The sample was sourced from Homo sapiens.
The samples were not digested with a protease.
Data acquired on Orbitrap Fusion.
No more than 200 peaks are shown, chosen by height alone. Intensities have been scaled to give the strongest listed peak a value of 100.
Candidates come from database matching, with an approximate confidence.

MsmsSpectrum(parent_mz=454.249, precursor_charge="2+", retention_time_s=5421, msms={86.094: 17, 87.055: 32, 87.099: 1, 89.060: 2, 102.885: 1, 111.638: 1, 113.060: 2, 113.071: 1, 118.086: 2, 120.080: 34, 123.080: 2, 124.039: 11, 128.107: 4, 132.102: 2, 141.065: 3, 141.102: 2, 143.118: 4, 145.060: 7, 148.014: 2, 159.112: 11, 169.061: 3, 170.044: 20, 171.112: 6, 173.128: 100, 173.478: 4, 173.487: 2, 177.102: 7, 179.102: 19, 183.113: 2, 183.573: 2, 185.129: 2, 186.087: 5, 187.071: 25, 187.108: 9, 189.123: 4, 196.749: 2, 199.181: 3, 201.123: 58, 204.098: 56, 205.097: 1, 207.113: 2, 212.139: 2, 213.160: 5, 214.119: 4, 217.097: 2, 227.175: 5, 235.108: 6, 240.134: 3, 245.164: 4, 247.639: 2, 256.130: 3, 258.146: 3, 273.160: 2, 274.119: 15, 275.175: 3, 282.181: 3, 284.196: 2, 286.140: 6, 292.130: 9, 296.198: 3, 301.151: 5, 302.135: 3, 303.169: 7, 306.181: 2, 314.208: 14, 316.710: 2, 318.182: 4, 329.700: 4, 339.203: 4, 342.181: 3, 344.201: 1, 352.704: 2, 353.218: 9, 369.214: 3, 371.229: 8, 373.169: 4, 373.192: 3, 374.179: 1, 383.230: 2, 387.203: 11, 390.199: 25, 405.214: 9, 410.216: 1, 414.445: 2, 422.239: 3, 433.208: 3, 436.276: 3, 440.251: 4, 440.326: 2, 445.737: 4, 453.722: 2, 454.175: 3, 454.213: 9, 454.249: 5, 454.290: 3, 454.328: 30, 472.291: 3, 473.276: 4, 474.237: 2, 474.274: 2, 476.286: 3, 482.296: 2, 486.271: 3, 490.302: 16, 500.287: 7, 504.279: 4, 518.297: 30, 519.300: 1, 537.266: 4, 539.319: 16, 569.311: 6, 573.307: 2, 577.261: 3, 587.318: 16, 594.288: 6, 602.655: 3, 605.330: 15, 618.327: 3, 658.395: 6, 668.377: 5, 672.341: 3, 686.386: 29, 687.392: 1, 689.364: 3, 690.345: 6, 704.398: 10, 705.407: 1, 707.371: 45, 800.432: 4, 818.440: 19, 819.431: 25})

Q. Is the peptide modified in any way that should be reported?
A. No, there is none to report.

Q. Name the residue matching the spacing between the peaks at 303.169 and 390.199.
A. The gap equals 87.030 and corresponds to serine (S), which has a residue mass of 87.032.

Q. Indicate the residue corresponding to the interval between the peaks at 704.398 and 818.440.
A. Taking the difference yields 114.042, in agreement with asparagine (N), residue mass 114.043.

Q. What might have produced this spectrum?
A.
- SLLGFSVNA | 0.99

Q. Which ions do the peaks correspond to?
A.
87.055: imm. N
120.080: imm. F
143.118: int LG-CO
159.112: int SV-CO
171.112: int LG
173.128: a2
177.102: int GF-CO
183.113: b2-H2O
186.087: y2-H2O
187.071: y2-NH3
187.108: int SV
199.181: int LL-CO
201.123: b2
204.098: y2
205.097: int GF
207.113: int FS-CO
214.119: int VN
217.097: int FS-H2O
227.175: int LL
235.108: int FS
274.119: int GFS-H2O
284.196: int LLG
286.140: y3-NH3
292.130: int GFS
296.198: b3-H2O
301.151: int SVN
303.169: y3
314.208: b3
318.182: int LGF
353.218: b4-H2O
371.229: b4
373.169: y4-NH3
390.199: y4
405.214: int LGFS
445.737: precursor-NH3 2+
454.249: precursor 2+
490.302: a5
500.287: b5-H2O
518.297: b5
519.300: b5 iso1
537.266: y5
577.261: y6-NH3
587.318: b6-H2O
594.288: y6
605.330: b6
686.386: b7-H2O
687.392: b7-H2O iso1
689.364: y7-H2O
690.345: y7-NH3
704.398: b7
705.407: b7 iso1
707.371: y7
800.432: b8-H2O
818.440: b8

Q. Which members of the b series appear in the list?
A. b2, b3, b4, b5, b6, b7 and b8.

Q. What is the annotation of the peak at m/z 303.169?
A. That's y3 at m/z 303.169, in other words the last 3 residues (VNA), charge 1+.

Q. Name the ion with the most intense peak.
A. mz=173.128; ion=a2; description=the first 2 residues (SL), charge 1+, minus CO

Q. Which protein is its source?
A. GRB10-interacting GYF protein 2 (GIGYF2, Q6Y7W6), residues 1275 to 1283.